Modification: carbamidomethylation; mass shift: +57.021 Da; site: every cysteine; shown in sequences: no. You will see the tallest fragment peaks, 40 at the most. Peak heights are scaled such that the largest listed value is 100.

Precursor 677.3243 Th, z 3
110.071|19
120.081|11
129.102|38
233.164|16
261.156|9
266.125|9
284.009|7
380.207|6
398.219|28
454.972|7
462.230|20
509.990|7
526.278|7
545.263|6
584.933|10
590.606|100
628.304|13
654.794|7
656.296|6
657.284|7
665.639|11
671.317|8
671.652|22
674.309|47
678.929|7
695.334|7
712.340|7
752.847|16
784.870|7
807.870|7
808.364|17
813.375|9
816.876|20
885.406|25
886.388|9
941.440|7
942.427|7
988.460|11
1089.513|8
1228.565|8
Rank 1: FLHQDATQTGEKPN[Deamidated]NSNK, probability 0.98
Modified residues: deamidation on N14; Theoretical neutral mass: 2028.9501 Da; Precursor error: +0.5 ppm; Measured neutral mass: 2028.951 Da
Matched peaks: H immonium 110.071, F immonium 120.081, y1-H2O+ 129.102, a2+ 233.164, b2+ 261.156, int. HQ 266.125, b3-H2O+ 380.207, b3+ 398.219, y4+ 462.230, b4+ 526.278, y10++ 545.263, y16+++ 590.606, y17+++ 628.304, y6-H2O+ 656.296, y6-NH3+ 657.284, p-H2O+++ 671.317, p-NH3+++ 671.652, y6+ 674.309, y13++ 695.334, b6+ 712.340, y14++ 752.847, b14++ 784.870, y15-H2O++ 807.870, y15-NH3++ 808.364, b7+ 813.375, y15++ 816.876, b16++ 885.406, b8+ 941.440, b17++ 942.427, y9+ 988.460, y10+ 1089.513, b11+ 1228.565

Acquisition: Species sampled: Homo sapiens. Digested with trypsin. Fragmentation method: HCD.